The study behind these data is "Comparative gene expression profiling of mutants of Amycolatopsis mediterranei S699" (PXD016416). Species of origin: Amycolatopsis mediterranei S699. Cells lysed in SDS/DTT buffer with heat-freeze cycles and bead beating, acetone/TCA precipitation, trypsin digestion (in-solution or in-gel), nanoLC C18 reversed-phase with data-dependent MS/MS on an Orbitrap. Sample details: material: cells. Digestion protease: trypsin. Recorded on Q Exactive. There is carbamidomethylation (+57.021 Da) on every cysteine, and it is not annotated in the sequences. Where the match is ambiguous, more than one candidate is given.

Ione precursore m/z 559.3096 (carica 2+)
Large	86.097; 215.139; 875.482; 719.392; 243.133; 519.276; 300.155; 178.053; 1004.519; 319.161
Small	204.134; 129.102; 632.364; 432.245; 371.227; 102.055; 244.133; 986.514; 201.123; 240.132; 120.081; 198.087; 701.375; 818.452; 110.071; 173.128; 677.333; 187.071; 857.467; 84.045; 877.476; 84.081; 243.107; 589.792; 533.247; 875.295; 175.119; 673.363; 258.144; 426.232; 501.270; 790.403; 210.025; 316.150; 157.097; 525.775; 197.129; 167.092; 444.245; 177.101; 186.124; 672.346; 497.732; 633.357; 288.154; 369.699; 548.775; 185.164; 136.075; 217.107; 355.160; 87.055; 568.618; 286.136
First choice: IEGVSLSLDGK
Match probability: 0.99
PTMs: none
Share of listed intensity explained: 81%
Backbone bonds with an ion: 9 of 10
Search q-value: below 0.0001
Species: Amycolatopsis mediterranei
Neutral mass: 1116.605 Da
Order not shown by the fragments: G10-K11
What each peak is:
  204.13 y2
  319.16 y3
  432.25 y4
  519.28 y5
  632.36 y6
  719.39 y7
  875.48 y9
  1004.52 y10
  243.13 b2
  300.16 b3
  129.10 y1-H2O
  186.12 y2-H2O
  501.27 y5-H2O
  701.38 y7-H2O
  857.47 y9-H2O
  986.51 y10-H2O
  215.14 a2
  157.10 internal GV
  173.13 internal SL-CO
  187.07 internal EG
  201.12 internal SL
  288.15 internal SLS
  316.15 internal SLD
  84.05 imm(E-H2O)
  84.08 imm(K-NH3)
  86.10 imm(L/I)
  102.06 imm(E)